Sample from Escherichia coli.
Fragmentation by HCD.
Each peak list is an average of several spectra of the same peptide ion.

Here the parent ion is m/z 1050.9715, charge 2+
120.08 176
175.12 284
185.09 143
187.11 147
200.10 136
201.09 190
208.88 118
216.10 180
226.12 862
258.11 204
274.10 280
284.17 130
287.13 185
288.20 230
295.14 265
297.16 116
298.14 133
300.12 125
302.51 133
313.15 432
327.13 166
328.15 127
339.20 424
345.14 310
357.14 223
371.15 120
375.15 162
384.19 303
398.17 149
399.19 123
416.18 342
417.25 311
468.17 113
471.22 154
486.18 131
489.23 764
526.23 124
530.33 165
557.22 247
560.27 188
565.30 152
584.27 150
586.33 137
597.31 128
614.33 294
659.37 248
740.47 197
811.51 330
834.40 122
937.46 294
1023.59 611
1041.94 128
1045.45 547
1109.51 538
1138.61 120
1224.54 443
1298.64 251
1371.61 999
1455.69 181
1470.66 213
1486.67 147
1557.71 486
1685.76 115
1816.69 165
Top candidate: SGEAAQSVFDGDYDEIEIR
Probability correct: 0.99
Mods: none
Molecular formula: C89H133N23O36
Matched intensity: 39%
Protein: Acidic protein MsyB (msyB, P25738)
Position in protein: 68-86
Marked peaks: 120.08 -> F immonium; 175.12 -> y1; 258.11 -> int(GEA); 274.10 -> b3; 287.13 -> int(AQS); 288.20 -> y2; 327.13 -> b4-H2O; 345.14 -> b4; 398.17 -> b5-H2O; 416.18 -> b5; 417.25 -> y3; 526.23 -> b6-H2O; 530.33 -> y4; 659.37 -> y5; 937.46 -> y7; 1109.51 -> y9; 1224.54 -> y10; 1371.61 -> y11; 1470.66 -> y12; 1557.71 -> y13; 1685.76 -> y14